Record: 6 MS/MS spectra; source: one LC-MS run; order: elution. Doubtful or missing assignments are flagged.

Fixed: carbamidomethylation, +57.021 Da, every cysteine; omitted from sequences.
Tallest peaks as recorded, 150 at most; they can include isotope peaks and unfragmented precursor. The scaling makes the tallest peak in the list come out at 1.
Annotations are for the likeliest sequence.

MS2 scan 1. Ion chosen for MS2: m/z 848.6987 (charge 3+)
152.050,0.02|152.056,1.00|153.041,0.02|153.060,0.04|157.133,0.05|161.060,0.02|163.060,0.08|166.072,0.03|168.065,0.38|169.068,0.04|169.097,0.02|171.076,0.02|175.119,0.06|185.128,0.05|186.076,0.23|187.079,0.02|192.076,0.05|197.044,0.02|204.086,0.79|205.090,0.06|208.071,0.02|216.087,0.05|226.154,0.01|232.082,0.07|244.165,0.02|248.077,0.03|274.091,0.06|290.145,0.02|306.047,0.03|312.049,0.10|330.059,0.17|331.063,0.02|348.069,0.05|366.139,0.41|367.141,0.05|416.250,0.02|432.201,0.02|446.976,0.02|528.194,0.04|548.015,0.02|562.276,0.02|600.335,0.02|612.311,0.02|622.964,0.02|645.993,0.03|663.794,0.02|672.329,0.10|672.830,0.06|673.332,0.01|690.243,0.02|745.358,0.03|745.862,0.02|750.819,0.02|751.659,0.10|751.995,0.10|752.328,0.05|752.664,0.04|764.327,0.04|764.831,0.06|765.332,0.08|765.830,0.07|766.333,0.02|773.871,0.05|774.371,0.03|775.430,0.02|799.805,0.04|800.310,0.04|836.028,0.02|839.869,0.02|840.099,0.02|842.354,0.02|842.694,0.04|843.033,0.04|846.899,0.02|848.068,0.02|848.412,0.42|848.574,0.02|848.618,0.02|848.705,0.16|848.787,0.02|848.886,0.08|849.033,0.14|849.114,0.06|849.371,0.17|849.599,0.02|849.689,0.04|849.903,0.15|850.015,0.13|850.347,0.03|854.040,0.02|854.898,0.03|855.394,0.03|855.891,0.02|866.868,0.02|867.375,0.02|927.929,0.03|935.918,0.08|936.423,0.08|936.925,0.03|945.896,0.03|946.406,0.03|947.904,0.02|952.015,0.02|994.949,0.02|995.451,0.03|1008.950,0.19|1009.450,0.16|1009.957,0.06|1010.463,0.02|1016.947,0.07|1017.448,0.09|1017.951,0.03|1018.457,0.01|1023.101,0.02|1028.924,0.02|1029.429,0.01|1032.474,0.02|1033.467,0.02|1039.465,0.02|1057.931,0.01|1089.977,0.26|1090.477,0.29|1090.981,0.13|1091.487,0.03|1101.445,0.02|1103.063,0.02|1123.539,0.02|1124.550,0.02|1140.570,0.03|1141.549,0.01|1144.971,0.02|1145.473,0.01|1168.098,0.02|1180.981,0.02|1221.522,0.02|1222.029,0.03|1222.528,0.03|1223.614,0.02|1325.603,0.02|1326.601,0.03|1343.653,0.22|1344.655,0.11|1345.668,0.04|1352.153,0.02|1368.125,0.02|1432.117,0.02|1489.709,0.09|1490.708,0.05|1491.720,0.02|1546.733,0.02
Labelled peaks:
y1 +R: 175.119
y2 +D: 290.145
y7: 775.430
ox HexNAc-2H2O: 168.065
ox HexNAc-H2O: 186.076
ox HexNAc: 204.086
ox HexHexNAc: 366.139
ox Hex2HexNAc: 528.194
Y1++: 672.329
Y1+Fuc++: 745.358
Y2++: 773.871
Y2+Fuc++: 846.899
Y3++: 854.898
Y4++: 935.918
Y5++: 1016.947
Y0: 1140.570
Y1: 1343.653
Y1+Fuc: 1489.709
Y2: 1546.733
prec+++: 848.705
ox HexNAc-2H2O M+1: 169.068
ox HexNAc-H2O M+1: 187.079
ox HexNAc M+1: 205.090
ox HexHexNAc M+1: 367.141
Y1++ M+1: 672.830
Y1++ M+2: 673.332
Y1+Fuc++ M+1: 745.862
Y2++ M+1: 774.371
prec+++ M+1: 849.033
prec+++ M+2: 849.371
Y3++ M+1: 855.394
Y3++ M+2: 855.891
Y4++ M+1: 936.423
Y4++ M+2: 936.925
Y5++ M+1: 1017.448
Y5++ M+2: 1017.951
Y5++ M+3: 1018.457
Y1 M+1: 1344.655
Y1 M+2: 1345.668
Y1+Fuc M+1: 1490.708
Y1+Fuc M+2: 1491.720
Match: NNHTASILDR with an N-glycan of about 1404 Da, composition not settled
Estimated probability: 0.90
Also possible: -

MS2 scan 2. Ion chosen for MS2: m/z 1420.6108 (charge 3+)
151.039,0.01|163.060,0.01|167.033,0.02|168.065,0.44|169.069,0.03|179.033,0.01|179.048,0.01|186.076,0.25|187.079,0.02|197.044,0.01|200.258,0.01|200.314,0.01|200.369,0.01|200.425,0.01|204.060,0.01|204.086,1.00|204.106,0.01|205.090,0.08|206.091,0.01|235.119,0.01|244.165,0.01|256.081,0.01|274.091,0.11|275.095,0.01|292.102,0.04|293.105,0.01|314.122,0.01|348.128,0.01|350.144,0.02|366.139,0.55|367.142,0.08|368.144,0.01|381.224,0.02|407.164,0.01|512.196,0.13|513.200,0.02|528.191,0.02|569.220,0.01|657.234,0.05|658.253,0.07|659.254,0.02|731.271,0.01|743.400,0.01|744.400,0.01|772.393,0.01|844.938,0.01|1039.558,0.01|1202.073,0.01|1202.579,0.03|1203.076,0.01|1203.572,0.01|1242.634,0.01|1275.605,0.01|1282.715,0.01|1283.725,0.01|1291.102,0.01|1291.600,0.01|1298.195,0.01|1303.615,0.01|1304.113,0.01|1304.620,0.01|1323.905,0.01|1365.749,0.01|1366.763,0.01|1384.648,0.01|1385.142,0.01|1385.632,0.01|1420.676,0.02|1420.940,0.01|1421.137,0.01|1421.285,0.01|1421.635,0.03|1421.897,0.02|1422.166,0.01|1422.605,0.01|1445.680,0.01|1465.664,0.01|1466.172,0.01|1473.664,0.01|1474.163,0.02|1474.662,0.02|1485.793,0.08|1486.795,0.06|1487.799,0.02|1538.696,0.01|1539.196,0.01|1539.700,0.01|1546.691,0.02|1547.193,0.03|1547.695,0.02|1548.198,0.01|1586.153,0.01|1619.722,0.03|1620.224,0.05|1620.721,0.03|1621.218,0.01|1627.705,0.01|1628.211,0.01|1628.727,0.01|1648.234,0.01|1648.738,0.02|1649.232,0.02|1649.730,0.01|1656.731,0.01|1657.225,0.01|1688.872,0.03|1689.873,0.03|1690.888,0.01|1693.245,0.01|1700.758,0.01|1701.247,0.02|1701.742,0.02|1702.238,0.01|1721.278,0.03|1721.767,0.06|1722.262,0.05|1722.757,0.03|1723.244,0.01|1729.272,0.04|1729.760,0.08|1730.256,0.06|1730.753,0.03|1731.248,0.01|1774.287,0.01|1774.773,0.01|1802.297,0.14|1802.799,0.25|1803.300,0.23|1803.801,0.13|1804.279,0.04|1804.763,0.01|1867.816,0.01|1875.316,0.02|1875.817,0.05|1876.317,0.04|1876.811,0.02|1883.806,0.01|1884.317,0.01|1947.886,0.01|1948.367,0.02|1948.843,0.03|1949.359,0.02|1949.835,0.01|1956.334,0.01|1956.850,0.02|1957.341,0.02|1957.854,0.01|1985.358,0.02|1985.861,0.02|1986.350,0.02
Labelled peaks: -
Match: no peptide assigned

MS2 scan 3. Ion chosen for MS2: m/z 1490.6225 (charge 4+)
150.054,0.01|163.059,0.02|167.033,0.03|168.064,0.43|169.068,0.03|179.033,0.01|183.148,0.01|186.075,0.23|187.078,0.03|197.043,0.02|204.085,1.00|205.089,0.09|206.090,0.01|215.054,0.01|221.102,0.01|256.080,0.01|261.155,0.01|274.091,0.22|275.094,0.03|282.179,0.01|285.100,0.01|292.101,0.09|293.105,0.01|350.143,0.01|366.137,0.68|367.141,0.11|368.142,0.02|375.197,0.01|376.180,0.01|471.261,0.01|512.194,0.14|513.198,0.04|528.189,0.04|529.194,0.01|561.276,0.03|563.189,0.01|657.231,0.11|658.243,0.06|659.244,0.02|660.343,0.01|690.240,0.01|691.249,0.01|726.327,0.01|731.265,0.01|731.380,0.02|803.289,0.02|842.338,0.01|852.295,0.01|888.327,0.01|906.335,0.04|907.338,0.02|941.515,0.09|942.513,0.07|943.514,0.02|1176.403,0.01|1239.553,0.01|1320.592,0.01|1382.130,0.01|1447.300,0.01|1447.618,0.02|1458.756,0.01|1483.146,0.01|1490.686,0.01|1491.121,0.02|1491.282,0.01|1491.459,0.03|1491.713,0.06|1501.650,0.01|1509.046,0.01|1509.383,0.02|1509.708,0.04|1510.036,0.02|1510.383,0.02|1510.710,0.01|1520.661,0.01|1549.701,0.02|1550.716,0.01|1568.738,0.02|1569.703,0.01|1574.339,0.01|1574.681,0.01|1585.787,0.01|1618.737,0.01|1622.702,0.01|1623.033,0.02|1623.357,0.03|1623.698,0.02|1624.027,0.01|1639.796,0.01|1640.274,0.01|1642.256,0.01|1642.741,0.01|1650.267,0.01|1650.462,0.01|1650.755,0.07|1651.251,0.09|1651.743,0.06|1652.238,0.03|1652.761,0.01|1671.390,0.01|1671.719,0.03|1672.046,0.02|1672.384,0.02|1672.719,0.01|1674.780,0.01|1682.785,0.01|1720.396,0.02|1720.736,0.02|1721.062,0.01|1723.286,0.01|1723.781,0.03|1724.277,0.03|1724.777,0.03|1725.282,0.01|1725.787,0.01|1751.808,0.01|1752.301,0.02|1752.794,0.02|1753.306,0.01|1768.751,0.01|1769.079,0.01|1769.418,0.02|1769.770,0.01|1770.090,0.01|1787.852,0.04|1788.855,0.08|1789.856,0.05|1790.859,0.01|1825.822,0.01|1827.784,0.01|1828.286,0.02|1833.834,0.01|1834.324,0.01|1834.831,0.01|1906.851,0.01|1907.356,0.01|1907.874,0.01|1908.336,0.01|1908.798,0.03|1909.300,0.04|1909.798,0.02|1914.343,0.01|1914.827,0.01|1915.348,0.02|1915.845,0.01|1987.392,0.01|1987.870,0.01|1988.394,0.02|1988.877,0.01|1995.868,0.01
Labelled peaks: -
Match: none found

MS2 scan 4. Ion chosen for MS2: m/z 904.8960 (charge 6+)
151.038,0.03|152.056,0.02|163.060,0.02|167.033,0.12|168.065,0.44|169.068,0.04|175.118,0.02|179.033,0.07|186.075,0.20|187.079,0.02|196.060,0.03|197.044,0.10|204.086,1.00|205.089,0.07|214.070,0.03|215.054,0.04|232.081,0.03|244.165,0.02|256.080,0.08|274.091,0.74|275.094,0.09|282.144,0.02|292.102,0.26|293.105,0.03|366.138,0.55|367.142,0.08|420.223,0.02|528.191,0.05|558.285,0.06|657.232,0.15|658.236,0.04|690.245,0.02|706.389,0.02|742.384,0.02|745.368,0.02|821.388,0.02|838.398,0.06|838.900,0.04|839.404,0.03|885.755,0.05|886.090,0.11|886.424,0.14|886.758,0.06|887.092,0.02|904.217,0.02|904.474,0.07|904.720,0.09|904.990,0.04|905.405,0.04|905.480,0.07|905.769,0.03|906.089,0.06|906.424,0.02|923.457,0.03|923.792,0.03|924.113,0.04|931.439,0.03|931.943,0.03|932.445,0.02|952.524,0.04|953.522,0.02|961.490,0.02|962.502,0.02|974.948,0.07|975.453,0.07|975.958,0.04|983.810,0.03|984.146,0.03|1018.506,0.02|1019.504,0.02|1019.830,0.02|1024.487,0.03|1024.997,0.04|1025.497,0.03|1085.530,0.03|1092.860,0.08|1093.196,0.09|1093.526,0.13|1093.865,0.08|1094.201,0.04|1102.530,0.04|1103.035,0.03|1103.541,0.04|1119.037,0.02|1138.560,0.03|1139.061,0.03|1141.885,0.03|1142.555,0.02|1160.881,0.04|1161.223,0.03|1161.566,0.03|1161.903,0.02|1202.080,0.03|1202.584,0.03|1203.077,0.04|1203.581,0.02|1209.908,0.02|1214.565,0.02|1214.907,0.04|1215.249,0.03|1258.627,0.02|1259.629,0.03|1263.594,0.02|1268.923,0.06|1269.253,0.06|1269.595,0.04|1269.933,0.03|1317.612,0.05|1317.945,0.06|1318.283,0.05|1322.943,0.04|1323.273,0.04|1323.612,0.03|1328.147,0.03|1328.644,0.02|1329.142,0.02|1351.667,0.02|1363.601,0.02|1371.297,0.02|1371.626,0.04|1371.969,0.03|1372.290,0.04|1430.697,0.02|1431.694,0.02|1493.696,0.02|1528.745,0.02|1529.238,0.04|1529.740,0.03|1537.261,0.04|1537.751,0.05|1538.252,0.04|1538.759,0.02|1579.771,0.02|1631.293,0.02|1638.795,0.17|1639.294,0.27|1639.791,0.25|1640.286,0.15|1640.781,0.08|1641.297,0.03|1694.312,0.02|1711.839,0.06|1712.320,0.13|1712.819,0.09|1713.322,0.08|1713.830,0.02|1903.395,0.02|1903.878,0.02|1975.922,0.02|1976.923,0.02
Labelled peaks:
y1 +R: 175.118
y6: 706.389
y13++: 745.368
y15++ +GE: 838.398
y16++ +W: 931.439
y17++ +S: 974.948
y18++ +V: 1024.487
y20++ +GV: 1102.530
y22++ +QA: 1202.080
y23++ +L: 1258.627
y24++ +W: 1351.667
y26++ +GT: 1430.697
ox HexNAc-2H2O: 168.065
ox HexNAc-H2O: 186.075
ox HexNAc: 204.086
ox NeuAc-H2O: 274.091
ox NeuAc: 292.102
ox HexHexNAc: 366.138
ox Hex2HexNAc: 528.191
ox HexHexNAcNeuAc: 657.232
Y1+++: 1092.860
Y3+++: 1214.565
Y0++: 1537.261
Y1++: 1638.795
ox HexNAc-2H2O M+1: 169.068
ox HexNAc-H2O M+1: 187.079
ox HexNAc M+1: 205.089
ox NeuAc-H2O M+1: 275.094
ox NeuAc M+1: 293.105
ox HexHexNAc M+1: 367.142
ox HexHexNAcNeuAc M+1: 658.236
y15++ M+1: 838.900
y15++ M+2: 839.404
y16++ M+1: 931.943
y16++ M+2: 932.445
y17++ M+1: 975.453
y17++ M+2: 975.958
y18++ M+1: 1024.997
y18++ M+2: 1025.497
Y1+++ M+1: 1093.196
Y1+++ M+2: 1093.526
Y1+++ M+3: 1093.865
y20++ M+1: 1103.035
y20++ M+2: 1103.541
y22++ M+1: 1202.584
y22++ M+2: 1203.077
y22++ M+3: 1203.581
Y3+++ M+1: 1214.907
Y3+++ M+2: 1215.249
Y0++ M+1: 1537.751
Y0++ M+2: 1538.252
Y0++ M+3: 1538.759
Y1++ M+1: 1639.294
Y1++ M+2: 1639.791
Y1++ M+3: 1640.286
Match: VN(HexNAc4Hex5Fuc1NeuAc2)GTWLQAGVVSWGEGCAQPNRPGIYTR
Estimated probability: 0.90
Also possible: -

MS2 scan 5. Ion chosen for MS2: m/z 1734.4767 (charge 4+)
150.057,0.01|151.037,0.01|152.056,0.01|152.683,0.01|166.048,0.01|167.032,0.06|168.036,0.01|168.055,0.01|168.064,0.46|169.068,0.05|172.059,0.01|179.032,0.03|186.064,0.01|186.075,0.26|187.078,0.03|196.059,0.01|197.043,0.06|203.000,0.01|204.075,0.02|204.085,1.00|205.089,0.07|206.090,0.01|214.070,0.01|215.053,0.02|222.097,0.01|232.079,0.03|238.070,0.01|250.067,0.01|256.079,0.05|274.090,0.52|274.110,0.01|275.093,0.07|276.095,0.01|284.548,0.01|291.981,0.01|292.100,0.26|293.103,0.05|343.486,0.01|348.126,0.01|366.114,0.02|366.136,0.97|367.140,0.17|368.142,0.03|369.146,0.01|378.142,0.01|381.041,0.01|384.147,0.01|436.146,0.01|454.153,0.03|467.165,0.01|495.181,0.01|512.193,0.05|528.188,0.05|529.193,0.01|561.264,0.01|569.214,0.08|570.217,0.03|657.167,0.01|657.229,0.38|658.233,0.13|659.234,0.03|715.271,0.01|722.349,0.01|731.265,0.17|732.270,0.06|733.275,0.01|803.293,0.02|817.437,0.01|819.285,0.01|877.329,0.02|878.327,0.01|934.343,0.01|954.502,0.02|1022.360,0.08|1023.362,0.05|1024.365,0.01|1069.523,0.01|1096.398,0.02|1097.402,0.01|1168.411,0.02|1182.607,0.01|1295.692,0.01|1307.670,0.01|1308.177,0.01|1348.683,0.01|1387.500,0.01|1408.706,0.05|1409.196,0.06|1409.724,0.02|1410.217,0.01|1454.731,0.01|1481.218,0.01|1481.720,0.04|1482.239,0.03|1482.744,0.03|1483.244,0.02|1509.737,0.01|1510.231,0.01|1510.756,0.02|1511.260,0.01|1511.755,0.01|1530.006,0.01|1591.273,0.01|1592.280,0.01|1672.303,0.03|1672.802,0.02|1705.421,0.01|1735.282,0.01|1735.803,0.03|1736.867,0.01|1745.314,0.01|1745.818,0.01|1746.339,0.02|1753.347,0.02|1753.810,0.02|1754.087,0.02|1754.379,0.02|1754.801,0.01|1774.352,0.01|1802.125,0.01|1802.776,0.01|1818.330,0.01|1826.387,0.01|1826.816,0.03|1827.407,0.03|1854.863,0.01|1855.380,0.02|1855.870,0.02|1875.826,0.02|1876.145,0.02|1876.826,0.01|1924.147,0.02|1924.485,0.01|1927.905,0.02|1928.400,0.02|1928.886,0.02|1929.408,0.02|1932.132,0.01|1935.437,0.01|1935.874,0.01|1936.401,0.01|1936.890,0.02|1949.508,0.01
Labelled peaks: -
Match: no reliable match

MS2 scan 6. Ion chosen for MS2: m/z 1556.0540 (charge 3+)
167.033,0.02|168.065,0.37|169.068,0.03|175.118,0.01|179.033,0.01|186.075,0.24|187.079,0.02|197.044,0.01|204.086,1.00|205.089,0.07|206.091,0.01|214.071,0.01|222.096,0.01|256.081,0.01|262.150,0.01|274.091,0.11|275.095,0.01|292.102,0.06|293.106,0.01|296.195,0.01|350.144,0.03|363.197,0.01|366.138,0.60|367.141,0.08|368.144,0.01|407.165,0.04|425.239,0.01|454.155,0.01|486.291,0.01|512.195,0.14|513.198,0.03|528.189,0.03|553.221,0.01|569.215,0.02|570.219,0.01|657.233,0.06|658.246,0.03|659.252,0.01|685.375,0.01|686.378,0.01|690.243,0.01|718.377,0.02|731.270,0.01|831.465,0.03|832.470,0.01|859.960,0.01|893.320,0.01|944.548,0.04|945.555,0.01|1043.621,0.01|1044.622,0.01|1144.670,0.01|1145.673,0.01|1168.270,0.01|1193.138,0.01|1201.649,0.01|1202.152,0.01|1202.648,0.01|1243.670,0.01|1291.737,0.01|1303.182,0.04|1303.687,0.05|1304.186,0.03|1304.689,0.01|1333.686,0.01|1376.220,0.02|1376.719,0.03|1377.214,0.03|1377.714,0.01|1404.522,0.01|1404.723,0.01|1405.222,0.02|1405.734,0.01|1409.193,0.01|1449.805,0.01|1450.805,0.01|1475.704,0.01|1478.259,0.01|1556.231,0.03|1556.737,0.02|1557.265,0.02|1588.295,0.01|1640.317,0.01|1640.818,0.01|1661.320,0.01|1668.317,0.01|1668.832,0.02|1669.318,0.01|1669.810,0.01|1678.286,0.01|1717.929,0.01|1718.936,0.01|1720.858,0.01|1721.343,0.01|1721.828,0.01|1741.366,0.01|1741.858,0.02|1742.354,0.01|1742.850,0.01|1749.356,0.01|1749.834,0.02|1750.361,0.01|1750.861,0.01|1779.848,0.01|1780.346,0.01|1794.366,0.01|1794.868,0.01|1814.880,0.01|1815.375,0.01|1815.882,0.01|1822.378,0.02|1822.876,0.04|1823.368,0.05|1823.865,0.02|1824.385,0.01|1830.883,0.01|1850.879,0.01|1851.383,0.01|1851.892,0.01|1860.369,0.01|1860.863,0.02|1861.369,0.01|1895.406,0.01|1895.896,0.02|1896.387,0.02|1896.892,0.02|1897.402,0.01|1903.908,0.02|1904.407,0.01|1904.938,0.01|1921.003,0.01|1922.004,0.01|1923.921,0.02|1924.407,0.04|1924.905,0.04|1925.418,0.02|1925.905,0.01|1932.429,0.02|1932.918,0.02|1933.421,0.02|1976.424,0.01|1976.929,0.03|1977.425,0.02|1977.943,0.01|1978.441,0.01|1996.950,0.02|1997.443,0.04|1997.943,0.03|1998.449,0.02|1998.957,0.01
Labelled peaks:
y6: 718.377
y7 +L: 831.465
y8 +I: 944.548
y9 +V: 1043.621
y16: 1717.929
b3-H2O: 296.195
ox HexNAc-2H2O: 168.065
ox HexNAc-H2O: 186.075
ox HexNAc: 204.086
ox HexHexNAc: 366.138
ox HexHexNAcFuc: 512.195
ox Hex2HexNAc: 528.189
Y0++: 1201.649
Y1++: 1303.182
Y1+Fuc++: 1376.220
ox HexNAc-2H2O M+1: 169.068
ox HexNAc-H2O M+1: 187.079
ox HexNAc M+1: 205.089
ox HexNAc M+2: 206.091
ox HexHexNAc M+1: 367.141
ox HexHexNAc M+2: 368.144
ox HexHexNAcFuc M+1: 513.198
y7 M+1: 832.470
y8 M+1: 945.555
y9 M+1: 1044.622
Y0++ M+1: 1202.152
Y0++ M+2: 1202.648
Y1++ M+1: 1303.687
Y1++ M+2: 1304.186
Y1++ M+3: 1304.689
Y1+Fuc++ M+1: 1376.719
Y1+Fuc++ M+2: 1377.214
Y1+Fuc++ M+3: 1377.714
y16 M+1: 1718.936
Match: LSLLEEPGNGTFTVILNQLTSR carrying about 2264 Da of N-glycan of unsettled composition
Estimated probability: 0.90
Also possible: -

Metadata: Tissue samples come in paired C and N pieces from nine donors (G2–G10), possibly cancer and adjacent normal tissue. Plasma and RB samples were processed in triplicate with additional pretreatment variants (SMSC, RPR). Digest: trypsin. Which fragmentation method? HCD.